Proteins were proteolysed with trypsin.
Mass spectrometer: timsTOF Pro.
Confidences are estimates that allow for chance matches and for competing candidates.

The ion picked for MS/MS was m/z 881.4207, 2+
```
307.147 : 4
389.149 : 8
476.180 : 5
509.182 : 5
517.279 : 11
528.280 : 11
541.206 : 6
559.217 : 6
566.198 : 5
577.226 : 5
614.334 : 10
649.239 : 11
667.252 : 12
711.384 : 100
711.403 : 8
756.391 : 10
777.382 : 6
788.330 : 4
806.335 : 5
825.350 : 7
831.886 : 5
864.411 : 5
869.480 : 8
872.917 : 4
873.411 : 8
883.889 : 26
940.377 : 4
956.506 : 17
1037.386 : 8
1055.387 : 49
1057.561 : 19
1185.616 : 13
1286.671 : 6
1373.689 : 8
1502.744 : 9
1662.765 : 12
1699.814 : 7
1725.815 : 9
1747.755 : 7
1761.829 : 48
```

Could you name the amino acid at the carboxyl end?
Lysine [K].

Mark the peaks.
mz,ion
528.28,y4
756.39,y6
869.48,y7
956.51,y8
1057.56,y9
1185.62,y10
1286.67,y11
1373.69,y12
1502.74,y13
1662.77,y14
831.89,y14++
389.15,b3
476.18,b4
577.23,b5
806.34,b7
559.22,b5-H2O
788.33,b7-H2O
872.92,precursor-NH3++
1761.83,precursor
873.41,precursor-NH3++ isotope

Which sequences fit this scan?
{"VC(+57.02)ESTQTSIIDFAYK": "confident, 99%"}

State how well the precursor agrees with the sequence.
Theoretical m/z = 881.4218, thus error = -1.3 ppm.

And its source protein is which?
NTR domain-containing protein (A0A8C9XU68, Sander lucioperca), residues 1212 to 1226.

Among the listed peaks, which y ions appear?
y4, y6, y7, y8, y9, y10, y11, y12, y13 and y14.